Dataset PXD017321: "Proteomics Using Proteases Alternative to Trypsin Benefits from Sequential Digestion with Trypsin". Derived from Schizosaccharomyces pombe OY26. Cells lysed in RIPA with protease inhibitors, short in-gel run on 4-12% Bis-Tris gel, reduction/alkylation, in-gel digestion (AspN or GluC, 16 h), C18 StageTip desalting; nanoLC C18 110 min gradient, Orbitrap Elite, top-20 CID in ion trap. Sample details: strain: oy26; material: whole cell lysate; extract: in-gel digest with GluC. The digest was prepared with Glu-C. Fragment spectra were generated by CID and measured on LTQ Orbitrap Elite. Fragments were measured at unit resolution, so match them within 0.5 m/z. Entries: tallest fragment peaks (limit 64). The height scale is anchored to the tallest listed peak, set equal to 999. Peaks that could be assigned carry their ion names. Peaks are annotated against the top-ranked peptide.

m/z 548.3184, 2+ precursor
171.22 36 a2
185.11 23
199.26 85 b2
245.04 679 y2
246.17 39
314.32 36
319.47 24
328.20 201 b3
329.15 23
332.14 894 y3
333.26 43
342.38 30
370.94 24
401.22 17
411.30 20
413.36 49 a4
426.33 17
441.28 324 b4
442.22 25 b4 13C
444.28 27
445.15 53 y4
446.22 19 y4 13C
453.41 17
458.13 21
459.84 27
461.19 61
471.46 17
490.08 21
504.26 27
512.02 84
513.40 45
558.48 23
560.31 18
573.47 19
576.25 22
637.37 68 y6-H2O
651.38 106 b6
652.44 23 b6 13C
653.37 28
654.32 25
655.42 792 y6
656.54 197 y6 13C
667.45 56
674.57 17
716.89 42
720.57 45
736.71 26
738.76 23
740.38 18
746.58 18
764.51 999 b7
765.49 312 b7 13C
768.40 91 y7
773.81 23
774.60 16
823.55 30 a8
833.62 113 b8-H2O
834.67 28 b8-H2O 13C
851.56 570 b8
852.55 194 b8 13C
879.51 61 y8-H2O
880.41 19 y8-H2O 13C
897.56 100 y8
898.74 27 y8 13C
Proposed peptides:
* VVELPLLSPE	99%
Elemental formula: C51H86N10O16
Theoretical neutral mass: 1094.6223 Da
Mass error: -0.1 ppm
Bond coverage: 6 of 9
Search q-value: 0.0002
Protein match: 26S proteasome regulatory subunit 7 homolog (rpt1, O42931)
Taxon: Schizosaccharomyces pombe
Stretches of unproven order: P5-L6, P9-E10